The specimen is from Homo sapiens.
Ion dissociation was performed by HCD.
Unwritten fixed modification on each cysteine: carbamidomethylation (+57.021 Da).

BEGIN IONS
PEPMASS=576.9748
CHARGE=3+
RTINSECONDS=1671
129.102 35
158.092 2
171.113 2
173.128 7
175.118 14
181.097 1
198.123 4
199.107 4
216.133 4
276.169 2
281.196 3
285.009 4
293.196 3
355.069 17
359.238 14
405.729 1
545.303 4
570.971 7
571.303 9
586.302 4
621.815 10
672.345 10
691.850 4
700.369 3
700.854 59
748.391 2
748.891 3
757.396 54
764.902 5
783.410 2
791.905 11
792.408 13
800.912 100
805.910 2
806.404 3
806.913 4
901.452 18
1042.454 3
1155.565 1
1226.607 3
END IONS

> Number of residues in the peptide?
Its length is 17 residues.

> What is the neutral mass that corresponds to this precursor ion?
M = (m/z − 1.00728) × 3 = 1727.903 Da.

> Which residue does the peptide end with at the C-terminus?
Arginine [R].

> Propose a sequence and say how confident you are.
KSIGTANRPMGAGEALR (99%)

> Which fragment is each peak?
y1-NH3	158.092
internal IG	171.113
y1	175.118
b2-H2O	198.123
b2-NH3	199.107
b2	216.133
y3	359.238
b8-H2O^2	405.729
y5	545.303
precursor-H2O^3	570.971
precursor-NH3^3	571.303
y11^2	586.302
y12^2	621.815
y13^2	672.345
y14-H2O^2	691.850
y14^2	700.854
y15-H2O^2	748.391
y15-H2O^2 isotope	748.891
y15^2	757.396
y16-H2O^2	791.905
y16-H2O^2 isotope	792.408
y16^2	800.912
y9	901.452

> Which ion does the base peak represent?
m/z: 800.912 | Ion: y16^2 | Description: the last 16 residues (SIGTANRPMGAGEALR), charge 2+

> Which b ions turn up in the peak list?
b2.

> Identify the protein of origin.
Interleukin enhancer-binding factor 3 (ILF3, Q12906), residues 257 to 273.